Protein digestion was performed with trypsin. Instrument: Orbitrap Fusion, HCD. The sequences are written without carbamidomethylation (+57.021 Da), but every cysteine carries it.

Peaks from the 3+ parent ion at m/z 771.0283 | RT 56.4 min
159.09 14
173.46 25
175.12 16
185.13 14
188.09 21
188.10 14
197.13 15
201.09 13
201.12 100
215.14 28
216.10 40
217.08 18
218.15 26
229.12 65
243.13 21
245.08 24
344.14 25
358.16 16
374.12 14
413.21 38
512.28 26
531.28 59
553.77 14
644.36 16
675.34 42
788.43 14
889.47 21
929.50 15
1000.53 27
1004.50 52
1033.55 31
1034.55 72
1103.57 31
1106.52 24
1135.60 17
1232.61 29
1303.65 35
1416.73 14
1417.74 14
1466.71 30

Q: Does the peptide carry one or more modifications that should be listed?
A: No.

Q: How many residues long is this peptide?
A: 20 residues.

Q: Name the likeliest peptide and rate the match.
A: VEDEEGSVYAEVDTIYVHEK
Confidence: 99%

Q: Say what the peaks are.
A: 197.13 int TI-H2O, 201.09 int AE, 201.12 a2, 215.14 int TI, 217.08 int DT, 229.12 b2, 245.08 int ED, 344.14 b3, 374.12 int EDE, 413.21 y3, 512.28 y4, 675.34 y5, 788.43 y6, 889.47 y7, 1004.50 y8, 1103.57 y9, 1232.61 y10, 1303.65 y11, 1466.71 y12

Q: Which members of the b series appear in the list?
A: b2 and b3.

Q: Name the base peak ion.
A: The ion a2 accounts for m/z 201.12: the first 2 residues (VE), charge 1+, minus CO.

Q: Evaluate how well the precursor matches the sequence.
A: That is an error of +3.9 ppm, since the calculated m/z is 771.0253.

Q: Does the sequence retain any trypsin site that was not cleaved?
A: Zero.